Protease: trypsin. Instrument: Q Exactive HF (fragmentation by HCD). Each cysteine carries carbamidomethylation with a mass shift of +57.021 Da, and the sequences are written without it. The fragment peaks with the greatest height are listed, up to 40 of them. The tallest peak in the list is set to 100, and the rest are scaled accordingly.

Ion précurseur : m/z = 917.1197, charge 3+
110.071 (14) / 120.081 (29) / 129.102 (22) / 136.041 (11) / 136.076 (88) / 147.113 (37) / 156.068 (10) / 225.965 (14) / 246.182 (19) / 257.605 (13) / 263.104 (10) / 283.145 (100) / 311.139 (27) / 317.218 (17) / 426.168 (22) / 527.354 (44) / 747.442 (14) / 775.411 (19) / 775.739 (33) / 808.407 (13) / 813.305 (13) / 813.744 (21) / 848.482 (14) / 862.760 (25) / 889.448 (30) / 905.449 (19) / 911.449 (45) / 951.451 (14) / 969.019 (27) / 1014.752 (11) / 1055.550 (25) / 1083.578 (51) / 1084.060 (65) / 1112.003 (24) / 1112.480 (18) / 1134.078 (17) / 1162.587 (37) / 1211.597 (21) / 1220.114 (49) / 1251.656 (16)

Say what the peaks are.
H immonium 110.07
F immonium 120.08
y(1)-H2O+ 129.10
Y immonium 136.08
y(1)+ 147.11
y(2)+ 246.18
int. FD 263.10
a(2)+ 283.15
b(2)+ 311.14
y(3)+ 317.22
b(3)+ 426.17
y(5)+ 527.35
y(7)+ 747.44
b(8)+ 813.31
y(23)+++ 813.74
y(8)+ 848.48
y(24)+++ 862.76
precursor-NH3+++ 911.45
b(17)++ 951.45
y(17)++ 969.02
y(20)++ 1083.58
b(20)++ 1112.00
y(21)++ 1134.08
y(22)++ 1162.59
y(23)-NH3++ 1211.60
y(23)++ 1220.11
y(11)+ 1251.66

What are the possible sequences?
YFDGTGGN[Deamidated]NHALLHFQQTGYPLAVK [0.85] or YFDGTGGNN[Deamidated]HALLHFQQTGYPLAVK [0.10]